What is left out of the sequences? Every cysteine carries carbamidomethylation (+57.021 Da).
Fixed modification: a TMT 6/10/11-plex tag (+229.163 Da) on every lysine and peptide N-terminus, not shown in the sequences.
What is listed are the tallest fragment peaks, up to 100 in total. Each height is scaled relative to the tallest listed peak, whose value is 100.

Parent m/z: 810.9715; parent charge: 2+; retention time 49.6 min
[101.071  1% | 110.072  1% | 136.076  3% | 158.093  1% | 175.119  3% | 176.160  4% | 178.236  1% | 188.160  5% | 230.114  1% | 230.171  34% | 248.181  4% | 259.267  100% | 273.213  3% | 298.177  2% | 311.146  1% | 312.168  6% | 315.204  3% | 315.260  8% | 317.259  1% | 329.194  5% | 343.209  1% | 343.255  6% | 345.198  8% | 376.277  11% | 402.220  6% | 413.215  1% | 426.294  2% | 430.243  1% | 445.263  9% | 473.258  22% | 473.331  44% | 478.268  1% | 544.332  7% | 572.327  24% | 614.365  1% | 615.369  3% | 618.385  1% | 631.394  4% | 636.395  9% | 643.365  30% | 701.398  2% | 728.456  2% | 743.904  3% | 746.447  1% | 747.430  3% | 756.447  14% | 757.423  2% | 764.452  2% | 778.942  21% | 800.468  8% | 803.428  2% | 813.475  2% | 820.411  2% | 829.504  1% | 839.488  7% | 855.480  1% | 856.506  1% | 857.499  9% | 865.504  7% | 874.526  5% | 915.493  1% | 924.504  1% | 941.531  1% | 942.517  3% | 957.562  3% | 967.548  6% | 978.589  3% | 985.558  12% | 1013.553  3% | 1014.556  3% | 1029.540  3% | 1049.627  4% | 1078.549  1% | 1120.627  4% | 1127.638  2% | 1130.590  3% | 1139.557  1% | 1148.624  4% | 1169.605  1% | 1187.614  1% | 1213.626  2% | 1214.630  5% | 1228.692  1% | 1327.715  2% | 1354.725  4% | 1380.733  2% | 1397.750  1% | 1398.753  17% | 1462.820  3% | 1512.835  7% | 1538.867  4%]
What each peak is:
* 376.28 = y1 +K
* 473.33 = y2 +P
* 636.40 = y3 +Y
* 764.45 = y4 +Q
* 865.50 = y5 +T
* 978.59 = y6 +L
* 1049.63 = y7 +A
* 345.20 = b1 +D
* 402.22 = b2 +G
* 473.26 = b3 +A
* 572.33 = b4 +V
* 643.37 = b5 +A
* 756.45 = b6 +L
* 857.50 = b7 +T
* 985.56 = b8 +Q
* 1148.62 = b9 +Y
* 618.39 = y3-H2O
* 746.45 = y4-H2O
* 747.43 = y4-NH3
* 839.49 = b7-H2O
* 967.55 = b8-H2O
* 445.26 = a3
* 544.33 = a4
* 615.37 = a5
* 728.46 = a6
* 829.50 = a7
* 957.56 = a8
* 1120.63 = a9
* 230.11 = internal TQ
* 101.07 = imm(Q)
* 136.08 = imm(Y)
* 230.17 = tag ion
Putative peptide: DGAVALTQYPK - 0.99
Molecular formula: C68[13C]8H123N15[15N]2O21 | Share of listed intensity explained: 51% | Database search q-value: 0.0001 | Neutral mass: 1619.928 Da | Order not shown by the fragments: none
Likely interfering peptide: LM[+15.9949]TNDVSALTPGR/2 at m/z 810.44, with y1 175.12, y3 329.19, y4 430.24, y6 614.37, y7 701.40, y8 800.47, b5 820.41, y9 915.49, y10 1029.54, y11 1130.59

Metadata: Organism of origin: Bacillus subtilis PY79. Experimental condition: strain: PY79; material: mature spores; extract: high pH reversed-phase peptide fraction; fraction: 4. Enzyme: trypsin. MS instrument: Orbitrap Fusion.